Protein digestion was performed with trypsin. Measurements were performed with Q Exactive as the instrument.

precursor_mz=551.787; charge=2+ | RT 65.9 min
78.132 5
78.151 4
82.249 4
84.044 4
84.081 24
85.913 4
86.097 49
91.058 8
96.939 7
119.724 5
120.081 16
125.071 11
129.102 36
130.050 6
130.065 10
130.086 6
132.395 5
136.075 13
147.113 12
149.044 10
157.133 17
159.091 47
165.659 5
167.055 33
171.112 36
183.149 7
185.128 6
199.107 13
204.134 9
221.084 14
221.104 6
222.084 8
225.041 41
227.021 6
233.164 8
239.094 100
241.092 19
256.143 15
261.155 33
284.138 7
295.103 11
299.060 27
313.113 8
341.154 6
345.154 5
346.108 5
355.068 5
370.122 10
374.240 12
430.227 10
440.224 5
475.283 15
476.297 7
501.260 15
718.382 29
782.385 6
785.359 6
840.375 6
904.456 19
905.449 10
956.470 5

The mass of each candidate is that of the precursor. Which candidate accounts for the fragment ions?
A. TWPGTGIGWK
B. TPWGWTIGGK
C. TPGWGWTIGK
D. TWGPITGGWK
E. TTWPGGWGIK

It is B, TPWGWTIGGK. Matched ions (b and y): 4 for A, 10 for B, 6 for C, 4 for D and 3 for E.

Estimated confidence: near certain
Ion assignments: 84.081 -> K-NH3 immonium | 86.097 -> L/I immonium | 129.102 -> y1-H2O | 130.086 -> y1-NH3 | 147.113 -> y1 | 159.091 -> W immonium | 171.112 -> a2 | 199.107 -> b2 | 204.134 -> y2 | 261.155 -> y3 | 345.154 -> int. GWT | 374.240 -> y4 | 475.283 -> y5 | 501.260 -> y9++ | 718.382 -> y7 | 904.456 -> y8 | 956.470 -> b9